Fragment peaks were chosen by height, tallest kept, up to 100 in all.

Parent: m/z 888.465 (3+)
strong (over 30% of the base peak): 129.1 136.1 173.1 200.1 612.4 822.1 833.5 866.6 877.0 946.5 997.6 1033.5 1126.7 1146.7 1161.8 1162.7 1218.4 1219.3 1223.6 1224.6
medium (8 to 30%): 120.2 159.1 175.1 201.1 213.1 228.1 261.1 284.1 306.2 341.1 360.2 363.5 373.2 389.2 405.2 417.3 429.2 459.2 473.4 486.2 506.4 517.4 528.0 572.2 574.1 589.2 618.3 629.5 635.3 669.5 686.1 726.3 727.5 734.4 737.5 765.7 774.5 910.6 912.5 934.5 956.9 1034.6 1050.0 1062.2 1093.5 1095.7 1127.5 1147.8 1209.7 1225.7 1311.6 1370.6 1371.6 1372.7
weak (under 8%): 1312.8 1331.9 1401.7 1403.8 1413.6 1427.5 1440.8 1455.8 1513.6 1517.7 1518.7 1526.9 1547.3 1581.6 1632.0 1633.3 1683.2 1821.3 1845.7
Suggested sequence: TVPAHVETVVLFFPDVWHCLPTR - strong
Mods: none | Formula: C126H187N31O31S | Cleavages seen: 14 of 22 | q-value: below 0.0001 | Protein's organism: Mus musculus | Residues the ladder does not order: T1-V2, P3-E7, T8-V9, D15-V16, P21-T22
Interpreted peaks: 120.2 [imm(F)], 159.1 [imm(W)], 173.1 [a2], 175.1 [y1], 373.2 [y3], 486.2 [y4], 506.4 [b5 or y8^2+], 517.4 [b10^2+], 572.2 [y5-17], 574.1 [b11^2+], 589.2 [y5], 612.4 [y10^2+], 686.1 [y11^2+], 726.3 [y6], 734.4 [b7], 822.1 [y21^3+], 912.5 [y7], 934.5 [b9], 1033.5 [b10], 1034.6 [b10 M+1], 1126.7 [y9], 1146.7 [b11], 1147.8 [b11 M+1], 1223.6 [y10], 1224.6 [y10 M+1], 1370.6 [y11], 1371.6 [y11 M+1], 1440.8 [b13], 1517.7 [y12], 1518.7 [y12 M+1]

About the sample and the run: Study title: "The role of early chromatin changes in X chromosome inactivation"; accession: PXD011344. The sample was sourced from Mus musculus. The sample: strain: TX1072 female embryonic stem cell line or derived clone; material: embryonic stem cell nuclear extract; extract: anti-FLAG immunoprecipitation, on-bead digest. Digestion of the proteins employed trypsin. Recorded with HCD fragmentation (instrument: Orbitrap Fusion). Expect fragment mass errors of up to 0.5 m/z.